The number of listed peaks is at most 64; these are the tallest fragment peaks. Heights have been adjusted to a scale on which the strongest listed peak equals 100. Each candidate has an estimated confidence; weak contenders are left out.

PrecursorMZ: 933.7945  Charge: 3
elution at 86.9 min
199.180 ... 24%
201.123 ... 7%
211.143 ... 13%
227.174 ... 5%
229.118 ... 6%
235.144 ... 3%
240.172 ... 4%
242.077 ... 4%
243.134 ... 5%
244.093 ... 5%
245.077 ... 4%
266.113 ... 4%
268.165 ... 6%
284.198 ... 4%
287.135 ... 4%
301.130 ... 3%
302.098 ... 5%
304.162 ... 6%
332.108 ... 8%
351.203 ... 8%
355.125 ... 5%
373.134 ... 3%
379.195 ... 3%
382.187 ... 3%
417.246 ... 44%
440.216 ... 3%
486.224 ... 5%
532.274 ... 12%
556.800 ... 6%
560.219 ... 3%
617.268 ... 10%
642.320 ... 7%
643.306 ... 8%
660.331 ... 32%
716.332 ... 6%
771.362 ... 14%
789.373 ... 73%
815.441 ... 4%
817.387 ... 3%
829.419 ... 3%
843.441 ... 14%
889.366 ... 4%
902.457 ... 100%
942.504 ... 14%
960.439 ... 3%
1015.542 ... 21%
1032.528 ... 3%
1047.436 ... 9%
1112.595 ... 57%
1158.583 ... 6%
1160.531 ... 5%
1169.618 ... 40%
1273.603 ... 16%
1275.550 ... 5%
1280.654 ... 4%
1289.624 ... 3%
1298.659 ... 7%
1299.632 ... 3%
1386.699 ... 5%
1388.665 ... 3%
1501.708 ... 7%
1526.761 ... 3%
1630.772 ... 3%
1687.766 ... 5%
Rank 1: LIGATSHYVTDDLDEGPIIEQDIER
Match confidence: 0.99
PTMs: none
Molecular formula: C121H191N31O45
Precursor error: +0.2 ppm
Intensity explained: 86%
Protein match: Formyltetrahydrofolate deformylase (purU, A0A0B6AW97)
Protein positions: 231-255
Measured neutral mass: 2798.362 Da
Identified fragments: 304.162 [y2], 417.246 [y3], 532.274 [y4], 660.331 [y5], 789.373 [y6], 902.457 [y7], 1015.542 [y8], 1112.595 [y9], 556.800 [y9++], 1169.618 [y10], 1298.659 [y11], 1526.761 [y13], 227.174 [b2], 284.198 [b3], 843.441 [b8], 942.504 [b9], 1158.583 [b11], 1273.603 [b12], 1386.699 [b13], 1501.708 [b14], 1630.772 [b15], 1687.766 [b16], 287.135 [y2-NH3], 642.320 [y5-H2O], 643.306 [y5-NH3], 771.362 [y6-H2O], 1280.654 [y11-H2O], 199.180 [a2], 815.441 [a8], 201.123 [VT internal], 211.143 [PI internal], 229.118 [DL internal], 243.134 [IE internal], 244.093 [QD internal], 245.077 [DE internal], 268.165 [GPI internal], 301.130 [HY internal], 302.098 [DEG internal], 332.108 [TDD internal], 355.125 [EQD-H2O internal], 373.134 [EQD internal]

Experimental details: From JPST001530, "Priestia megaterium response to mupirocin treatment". The origin of the sample is Priestia megaterium NBRC 15308 = ATCC 14581. The sample: strain: NBRC 15308 (ATCC 14581). The enzyme used for digestion was trypsin. Note that the instrument was Q Exactive.